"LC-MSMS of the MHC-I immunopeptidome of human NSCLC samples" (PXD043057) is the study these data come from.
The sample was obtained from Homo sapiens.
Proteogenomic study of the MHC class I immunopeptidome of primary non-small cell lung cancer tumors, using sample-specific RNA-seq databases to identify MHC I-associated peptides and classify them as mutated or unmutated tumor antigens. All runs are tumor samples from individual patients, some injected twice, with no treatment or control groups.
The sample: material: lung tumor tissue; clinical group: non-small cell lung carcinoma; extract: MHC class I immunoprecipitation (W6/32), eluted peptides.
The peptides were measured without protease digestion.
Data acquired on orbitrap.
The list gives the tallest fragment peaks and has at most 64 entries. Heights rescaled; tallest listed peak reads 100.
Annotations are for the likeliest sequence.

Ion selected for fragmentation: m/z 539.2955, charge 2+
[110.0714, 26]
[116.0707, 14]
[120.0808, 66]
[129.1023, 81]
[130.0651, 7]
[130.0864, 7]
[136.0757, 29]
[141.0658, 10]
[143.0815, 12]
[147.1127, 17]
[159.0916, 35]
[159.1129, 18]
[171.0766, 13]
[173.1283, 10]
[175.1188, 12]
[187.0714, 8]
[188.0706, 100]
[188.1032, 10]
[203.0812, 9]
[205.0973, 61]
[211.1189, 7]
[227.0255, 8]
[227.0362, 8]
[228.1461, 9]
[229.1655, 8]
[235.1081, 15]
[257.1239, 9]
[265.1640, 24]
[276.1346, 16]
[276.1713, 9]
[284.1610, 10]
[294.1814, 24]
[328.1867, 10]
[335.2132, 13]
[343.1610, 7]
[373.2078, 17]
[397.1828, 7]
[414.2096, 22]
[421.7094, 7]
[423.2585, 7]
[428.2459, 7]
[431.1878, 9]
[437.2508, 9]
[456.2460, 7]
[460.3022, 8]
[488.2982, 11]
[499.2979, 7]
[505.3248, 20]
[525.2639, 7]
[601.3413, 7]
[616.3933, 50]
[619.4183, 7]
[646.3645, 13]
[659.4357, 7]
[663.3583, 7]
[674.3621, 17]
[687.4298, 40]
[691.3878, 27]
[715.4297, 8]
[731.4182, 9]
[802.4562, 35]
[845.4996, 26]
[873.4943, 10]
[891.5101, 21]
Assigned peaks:
ion	m/z
y1	205.0973
y2	276.1346
b2	187.0714
b4	414.2096
b6	674.3621
b7	802.4562
b8	873.4943
b8^2+	437.2508
b4-17	397.1828
b8-18^2+	428.2459
a6	646.3645
a8	845.4996
ARIF internal	488.2982
imm. F	120.0808
imm. W	159.0916
Top candidate: ADARIFKAW
Chance of being right: 0.99
Chemical formula: C51H76N14O12
Precursor error: -0.2 ppm
Share of listed intensity explained: 30%
Backbone bonds with an ion: 5 of 8
Species: Homo sapiens
Observed mass: 1076.576 Da
Stretches of unproven order: A1-D2, A3-R4, I5-F6